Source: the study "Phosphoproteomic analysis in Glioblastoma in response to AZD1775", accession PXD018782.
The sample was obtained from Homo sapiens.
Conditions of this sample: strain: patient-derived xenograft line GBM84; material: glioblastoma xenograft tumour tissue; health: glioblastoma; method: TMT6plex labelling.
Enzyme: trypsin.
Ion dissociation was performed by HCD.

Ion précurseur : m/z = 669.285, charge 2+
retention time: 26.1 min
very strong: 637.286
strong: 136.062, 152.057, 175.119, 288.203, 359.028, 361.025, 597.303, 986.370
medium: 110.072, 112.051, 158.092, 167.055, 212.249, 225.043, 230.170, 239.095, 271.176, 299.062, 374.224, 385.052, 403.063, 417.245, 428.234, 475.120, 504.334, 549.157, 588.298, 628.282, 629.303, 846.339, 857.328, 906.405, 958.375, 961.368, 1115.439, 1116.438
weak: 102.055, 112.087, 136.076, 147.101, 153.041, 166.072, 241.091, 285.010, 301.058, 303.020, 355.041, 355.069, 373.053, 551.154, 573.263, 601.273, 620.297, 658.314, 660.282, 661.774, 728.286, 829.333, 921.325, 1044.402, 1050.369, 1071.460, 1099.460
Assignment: (tmt)-M(ox)DY(ph)GEELR (0.99)
Mods: a TMT 6/10/11-plex tag on the N-terminus, oxidation on M1 and phosphorylation on Y3; Elemental formula: C50[13C]4H86N12[15N]O22PS; Backbone bonds with an ion: 5 of 7; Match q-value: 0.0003; Protein match: Synaptotagmin-11 (SYT11, Q9BT88); Organism: Homo sapiens; Neutral mass: 1336.555 Da
Fragment matches:
102.06: imm(E)
112.09: imm(R-17)
136.08: imm(Y)
158.09: y1-17
175.12: y1
230.17: whole tag
271.18: y2-17
288.20: y2
417.25: y3
428.23: b2-64
620.30: precursor-98^2
637.29: precursor-64^2
660.28: precursor-18^2
728.29: b4-64
846.34: y6
857.33: b5-64
921.33: b5
961.37: y7
986.37: b6-64
1050.37: b6
1099.46: b7-64